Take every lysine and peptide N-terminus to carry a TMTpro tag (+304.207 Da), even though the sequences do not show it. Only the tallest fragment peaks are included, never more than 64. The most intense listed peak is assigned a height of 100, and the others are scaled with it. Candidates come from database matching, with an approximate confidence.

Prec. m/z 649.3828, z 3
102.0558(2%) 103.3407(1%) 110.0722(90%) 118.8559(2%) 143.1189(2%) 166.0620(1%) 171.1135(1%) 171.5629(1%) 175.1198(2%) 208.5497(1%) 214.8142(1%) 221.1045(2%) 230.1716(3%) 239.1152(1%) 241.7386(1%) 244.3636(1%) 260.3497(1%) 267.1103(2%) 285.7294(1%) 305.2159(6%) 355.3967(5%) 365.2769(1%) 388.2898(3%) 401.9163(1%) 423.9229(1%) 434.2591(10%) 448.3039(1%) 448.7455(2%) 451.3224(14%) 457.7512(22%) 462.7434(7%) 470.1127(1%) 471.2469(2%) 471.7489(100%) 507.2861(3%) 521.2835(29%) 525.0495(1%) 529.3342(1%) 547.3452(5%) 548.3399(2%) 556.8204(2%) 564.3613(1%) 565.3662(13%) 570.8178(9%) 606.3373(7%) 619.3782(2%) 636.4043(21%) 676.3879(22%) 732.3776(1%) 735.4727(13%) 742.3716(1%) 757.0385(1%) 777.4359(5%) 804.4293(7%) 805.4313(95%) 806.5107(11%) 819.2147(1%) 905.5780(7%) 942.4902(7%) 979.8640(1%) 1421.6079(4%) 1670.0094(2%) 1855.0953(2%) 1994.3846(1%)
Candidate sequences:
1. ELEEHVVAVANK (prob. 0.99)
Modifications: only the fixed ones | Molecular formula: C74[13C]14H146N18[15N]4O26 | Calculated monoisotopic mass: 1945.1130 Da | Precursor mass error: +7.0 ppm | Bond coverage: 11 of 11 | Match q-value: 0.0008 | Protein's organism: Mus musculus | Observed mass: 1945.127 Da | Residues whose order the peaks leave open: none
Identified fragments: b5++ 471.7489 | b4 805.4313 | imm. H 110.0722 | b6++ 521.2835 | b3 676.3879 | y3 636.4043 | y1 451.3224 | y2 565.3662 | y4 735.4727 | y5 806.5107 | b1 434.2591 | b7++ 570.8178 | y6 905.5780 | b5 942.4902 | b5-H2O++ 462.7434 | b8++ 606.3373 | whole tag 305.2159 | a4 777.4359 | b2 547.3452 | internal EH 267.1103 | y3-NH3 619.3782 | imm. E 102.0558 | y2-NH3 548.3399 | internal VA-CO 143.1189 | internal EH-CO 239.1152 | b2-H2O 529.3342 | internal VA 171.1135

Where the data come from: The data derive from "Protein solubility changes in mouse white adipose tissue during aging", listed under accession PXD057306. Species of origin: Mus musculus. The study examines how protein solubility (the insoluble proteome) changes in mouse white adipose tissue with aging. Soluble and insoluble tissue fractions were labeled with 18-plex TMT, pooled into one mix, and analyzed as a series of basic pH reverse phase fractions. Experimental condition: run type: fraction series; material: white adipose tissue; fraction: basic pH reverse phase fraction 26. Proteins were cut into peptides with trypsin. Instrument: Q Exactive HF, HCD.